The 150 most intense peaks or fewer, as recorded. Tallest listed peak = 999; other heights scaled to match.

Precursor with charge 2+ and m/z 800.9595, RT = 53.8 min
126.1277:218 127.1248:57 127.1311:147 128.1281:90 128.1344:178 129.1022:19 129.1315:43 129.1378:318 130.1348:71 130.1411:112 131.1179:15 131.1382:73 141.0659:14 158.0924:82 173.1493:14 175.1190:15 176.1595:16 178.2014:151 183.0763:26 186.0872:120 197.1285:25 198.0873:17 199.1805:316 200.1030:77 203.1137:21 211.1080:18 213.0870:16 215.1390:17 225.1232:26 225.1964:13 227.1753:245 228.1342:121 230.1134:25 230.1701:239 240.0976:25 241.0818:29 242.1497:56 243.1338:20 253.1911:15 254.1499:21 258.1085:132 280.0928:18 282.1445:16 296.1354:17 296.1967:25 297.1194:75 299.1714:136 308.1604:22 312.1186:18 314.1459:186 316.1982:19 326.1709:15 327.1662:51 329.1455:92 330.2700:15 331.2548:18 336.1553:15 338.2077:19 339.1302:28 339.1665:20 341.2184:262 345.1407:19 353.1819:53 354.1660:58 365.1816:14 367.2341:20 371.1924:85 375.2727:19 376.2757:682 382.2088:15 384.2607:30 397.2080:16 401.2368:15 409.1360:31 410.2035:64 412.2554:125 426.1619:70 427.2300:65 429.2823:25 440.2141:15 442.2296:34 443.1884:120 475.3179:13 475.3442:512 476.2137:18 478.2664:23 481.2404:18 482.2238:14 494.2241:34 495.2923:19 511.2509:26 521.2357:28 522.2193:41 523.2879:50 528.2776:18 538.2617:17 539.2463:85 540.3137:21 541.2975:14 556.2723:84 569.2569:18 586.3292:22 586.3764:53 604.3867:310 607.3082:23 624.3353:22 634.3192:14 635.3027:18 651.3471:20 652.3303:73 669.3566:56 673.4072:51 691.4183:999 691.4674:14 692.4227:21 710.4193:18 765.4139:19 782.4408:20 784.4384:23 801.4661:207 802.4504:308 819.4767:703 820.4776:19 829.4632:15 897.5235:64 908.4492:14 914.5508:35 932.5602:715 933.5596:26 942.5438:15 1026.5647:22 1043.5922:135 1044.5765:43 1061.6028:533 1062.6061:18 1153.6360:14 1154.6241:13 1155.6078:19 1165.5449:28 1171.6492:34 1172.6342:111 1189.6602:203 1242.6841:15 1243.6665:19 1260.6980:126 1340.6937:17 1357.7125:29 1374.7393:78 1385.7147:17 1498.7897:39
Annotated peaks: 376.2757 y1; 475.3442 y2; 604.3867 y3; 691.4183 y4; 819.4767 y5; 932.5602 y6; 1061.6028 y7; 1189.6602 y8; 1260.6980 y9; 1374.7393 y10; 227.1753 b2; 341.2184 b3; 412.2554 b4; 540.3137 b5; 669.3566 b6; 782.4408 b7; 586.3764 y3-H2O; 673.4072 y4-H2O; 914.5508 y6-H2O; 1043.5922 y7-H2O; 1044.5765 y7-NH3; 1171.6492 y8-H2O; 1172.6342 y8-NH3; 586.3292 y8-H2O^2; 1242.6841 y9-H2O; 1243.6665 y9-NH3; 1357.7125 y10-NH3; 523.2879 b5-NH3; 651.3471 b6-H2O; 652.3303 b6-NH3; 765.4139 b7-NH3; 199.1805 a2; 384.2607 a4; 158.0924 internal NA-CO; 186.0872 internal NA; 200.1030 internal AQ; 215.1390 internal EL-CO; 225.1232 internal EL-H2O; 228.1342 internal LN; 230.1134 internal QE-CO; 240.0976 internal QE-H2O; 242.1497 internal LQ; 243.1338 internal EL; 258.1085 internal QE; 299.1714 internal LNA; 314.1459 internal NAQ; 329.1455 internal AQE; 345.1407 internal QSE; 353.1819 internal QEL-H2O; 371.1924 internal QEL; 427.2300 internal LNAQ; 442.2296 internal AQEL; 443.1884 internal NAQE; 230.1701 tag ion; 126.1277 reporter; 127.1248 reporter; 127.1311 reporter; 128.1281 reporter; 128.1344 reporter; 129.1315 reporter; 129.1378 reporter; 130.1348 reporter; 130.1411 reporter; 131.1382 reporter; 692.4227 y4+i; 820.4776 y5+i; 933.5596 y6+i; 1062.6061 y7+i
Shortlist:
- ILNAQELQSEVK[+229.1629], firm
PTMs: a TMT 6/10/11-plex tag on K12
Theoretical neutral mass: 1599.9035 Da
Mass error: +0.6 ppm
Explained intensity: 79%
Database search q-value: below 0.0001
From protein: Tryptophan 2,3-dioxygenase (Tdo2, P48776)
Organism: Mus musculus
Order not fixed by the main ion series: none

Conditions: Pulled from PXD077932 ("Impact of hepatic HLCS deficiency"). The sample was taken from Mus musculus. Recorded for this sample: run type: fraction series; material: liver; genotype: Hlcs floxed; time: 24 h fasted; tmt mix: eGFP-injected control and iCre-injected Hlcs liver knockout; fraction: 17. Protein digestion was performed with trypsin. Acquisition: HCD on Orbitrap Fusion Lumos.